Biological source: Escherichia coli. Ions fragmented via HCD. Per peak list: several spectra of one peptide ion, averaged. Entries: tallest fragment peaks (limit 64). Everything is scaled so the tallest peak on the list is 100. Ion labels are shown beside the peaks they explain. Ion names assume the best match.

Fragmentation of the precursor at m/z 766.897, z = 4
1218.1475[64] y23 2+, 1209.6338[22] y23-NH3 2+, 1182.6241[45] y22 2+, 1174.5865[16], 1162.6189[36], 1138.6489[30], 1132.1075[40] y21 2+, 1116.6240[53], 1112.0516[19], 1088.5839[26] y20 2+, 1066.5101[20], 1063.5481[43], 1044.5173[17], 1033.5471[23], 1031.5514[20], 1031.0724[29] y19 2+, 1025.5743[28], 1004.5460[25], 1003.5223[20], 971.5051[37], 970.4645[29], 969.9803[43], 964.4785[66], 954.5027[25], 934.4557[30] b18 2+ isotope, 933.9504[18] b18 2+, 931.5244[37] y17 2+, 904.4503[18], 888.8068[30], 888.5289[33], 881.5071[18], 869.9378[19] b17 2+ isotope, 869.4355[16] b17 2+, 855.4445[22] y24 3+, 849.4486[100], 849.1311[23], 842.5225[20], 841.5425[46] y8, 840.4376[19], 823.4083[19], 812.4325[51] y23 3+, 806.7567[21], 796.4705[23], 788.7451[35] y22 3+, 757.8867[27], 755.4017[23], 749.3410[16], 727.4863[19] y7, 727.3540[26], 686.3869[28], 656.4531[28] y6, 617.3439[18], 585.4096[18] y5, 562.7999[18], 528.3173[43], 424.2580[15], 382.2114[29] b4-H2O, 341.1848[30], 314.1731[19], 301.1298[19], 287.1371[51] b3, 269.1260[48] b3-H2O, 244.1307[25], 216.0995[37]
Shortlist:
  GQTLTQ[+0.9840]ATSDAQGHVQLENDKNAALLLAR, 99%
Modifications: deamidation on Q6
Chemical formula: C128H214N40O47
Bonds covered: 14 of 28
Protein match: Alpha-2-macroglobulin (yfhM, P76578)
Residues: 328-356
Species: Escherichia coli
Order not fixed by the main ion series: G1-T3, L4-T5, A11-Q12, G13-L17, N19-K21, L25-R29